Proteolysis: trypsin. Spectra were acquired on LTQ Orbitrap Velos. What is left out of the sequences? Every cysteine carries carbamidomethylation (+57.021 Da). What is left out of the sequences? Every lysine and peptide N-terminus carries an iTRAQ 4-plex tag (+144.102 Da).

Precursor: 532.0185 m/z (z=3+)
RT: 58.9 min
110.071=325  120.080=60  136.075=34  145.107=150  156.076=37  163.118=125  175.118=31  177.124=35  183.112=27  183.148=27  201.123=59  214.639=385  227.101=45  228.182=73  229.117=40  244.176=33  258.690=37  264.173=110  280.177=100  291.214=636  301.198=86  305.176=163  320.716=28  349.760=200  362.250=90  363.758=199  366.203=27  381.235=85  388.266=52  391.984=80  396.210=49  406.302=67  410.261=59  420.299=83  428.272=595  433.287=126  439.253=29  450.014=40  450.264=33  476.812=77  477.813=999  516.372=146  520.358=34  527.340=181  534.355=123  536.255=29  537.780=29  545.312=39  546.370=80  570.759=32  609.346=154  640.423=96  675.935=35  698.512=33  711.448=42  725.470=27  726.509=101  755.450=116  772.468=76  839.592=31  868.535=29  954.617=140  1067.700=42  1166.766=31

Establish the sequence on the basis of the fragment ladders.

Precursor m/z 532.0185, charge 3+, neutral mass 1593.034 Da.

Stepping through the y ions from the C-terminus, beginning from water plus a proton (19.018):
y1 291.214: +272.196 = K(+144.10)
y2 428.272: +137.058 = H
y3 527.340: +99.068 = V
y4 640.423: +113.083 = L/I
y5 755.450: +115.027 = D
y6 868.535: +113.085 = L/I
How far from the last y ion to MH+? 725.51 = a gap, left open

Take a proton (1.007) as the start and read the b series from the N-terminus:
b1 244.176: +243.169 = V with the terminal +144.10
b2 516.372: +272.196 = K(+144.10)
b4 726.509: +210.137 = maybe L/I + P; order not shown
b5 839.592: +113.083 = L/I
b6 954.617: +115.025 = D
b7 1067.700: +113.083 = L/I
b8 1166.766: +99.066 = V
Between the last b ion and the whole peptide (MH+ - H2O): 409.26 = maybe H + K(+144.10); order not shown

What the steps support is VK[210.137]LDLVHK; they leave the rest open. Read L as L or I.

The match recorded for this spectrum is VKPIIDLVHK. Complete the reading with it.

Gap 210.137 -> PI (210.137)
Its calculated mass is 1593.034 Da, and the precursor gives 1593.034.

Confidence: 0.99
Peak identities: y1 291.21; y2 428.27; y2 2+ 214.64; y3 527.34; y3 2+ 264.17; y4 640.42; y4 2+ 320.72; y5 755.45; y6 868.54; y9 2+ 675.94; b1 244.18; b2 516.37; b2 2+ 258.69; b4 726.51; b4 2+ 363.76; b5 839.59; b5 2+ 420.30; b6 954.62; b6 2+ 477.81; b7 1067.70; b7 2+ 534.36; b8 1166.77; y2-H2O 410.26; a4 698.51; internal ID-CO 201.12; internal ID 229.12; internal PIID 439.25; immonium H 110.07; whole tag 145.11